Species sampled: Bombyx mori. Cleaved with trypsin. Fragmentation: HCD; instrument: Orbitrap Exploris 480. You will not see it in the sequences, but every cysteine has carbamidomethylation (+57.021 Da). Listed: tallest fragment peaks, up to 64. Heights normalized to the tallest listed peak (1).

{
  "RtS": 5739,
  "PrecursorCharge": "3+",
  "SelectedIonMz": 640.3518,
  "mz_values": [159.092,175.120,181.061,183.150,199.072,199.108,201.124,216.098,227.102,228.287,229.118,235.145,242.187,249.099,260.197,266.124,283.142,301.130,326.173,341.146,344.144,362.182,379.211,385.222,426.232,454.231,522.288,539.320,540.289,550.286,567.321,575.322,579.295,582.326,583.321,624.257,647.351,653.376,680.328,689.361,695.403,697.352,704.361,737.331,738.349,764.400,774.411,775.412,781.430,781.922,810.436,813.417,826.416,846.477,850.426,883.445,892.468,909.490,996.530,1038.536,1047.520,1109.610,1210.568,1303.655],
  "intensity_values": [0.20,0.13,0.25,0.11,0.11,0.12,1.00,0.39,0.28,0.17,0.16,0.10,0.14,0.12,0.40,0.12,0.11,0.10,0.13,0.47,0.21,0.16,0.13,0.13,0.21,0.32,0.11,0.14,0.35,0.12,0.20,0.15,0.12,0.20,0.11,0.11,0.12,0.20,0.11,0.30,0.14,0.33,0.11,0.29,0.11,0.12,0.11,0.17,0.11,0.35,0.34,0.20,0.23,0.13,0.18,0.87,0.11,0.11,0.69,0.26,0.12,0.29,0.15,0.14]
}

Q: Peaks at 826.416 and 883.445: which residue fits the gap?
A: The peaks are 57.029 apart, matching glycine (G) with residue mass 57.021.

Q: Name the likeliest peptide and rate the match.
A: DIKPENLLIGHNWELK [very high]

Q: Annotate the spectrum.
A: 260.197 (y2); 575.322 (y4); 689.361 (y5); 826.416 (y6); 883.445 (y7); 996.530 (y8); 1109.610 (y9); 781.922 (y13^2); 229.118 (b2); 697.352 (b6); 810.436 (b7); 242.187 (y2-18); 680.328 (b6-17); 201.124 (a2); 341.146 (internal-PEN); 454.231 (internal-PENL); 159.092 (immonium W)

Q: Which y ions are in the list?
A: y2, y4, y5, y6, y7, y8, y9 and y13.